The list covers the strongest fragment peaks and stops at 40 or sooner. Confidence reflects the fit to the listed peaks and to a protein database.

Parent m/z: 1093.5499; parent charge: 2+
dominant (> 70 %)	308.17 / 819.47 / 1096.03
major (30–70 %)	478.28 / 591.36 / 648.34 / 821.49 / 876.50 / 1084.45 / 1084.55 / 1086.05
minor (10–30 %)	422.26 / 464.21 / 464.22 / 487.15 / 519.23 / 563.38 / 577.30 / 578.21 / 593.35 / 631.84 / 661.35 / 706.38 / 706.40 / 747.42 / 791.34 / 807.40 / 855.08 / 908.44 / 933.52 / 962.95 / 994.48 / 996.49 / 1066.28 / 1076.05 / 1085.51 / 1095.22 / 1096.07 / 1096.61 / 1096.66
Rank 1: GHIIGIDLGTTNSC[Carbamidomethyl]VAIMEGK
Confidence: almost certain, 99%
Calculated monoisotopic mass: 2185.0871 Da | Mass error: -0.9 ppm | Intensity explained: 45% | Bonds covered: 12 of 20
Fragment matches:
464.21  y4
577.30  y5
648.34  y6
747.42  y7
994.48  y9
996.49  y19++
308.17  b3
478.28  b5
591.36  b6
706.40  b7
819.47  b8
876.50  b9
1084.55  precursor-H2O++

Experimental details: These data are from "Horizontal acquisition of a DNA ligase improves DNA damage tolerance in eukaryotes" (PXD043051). Organism: Adineta vaga. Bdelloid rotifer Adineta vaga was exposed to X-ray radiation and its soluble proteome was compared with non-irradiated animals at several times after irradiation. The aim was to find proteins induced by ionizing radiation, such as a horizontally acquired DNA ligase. Peptides were generated by digestion with trypsin. The data come from timsTOF Pro.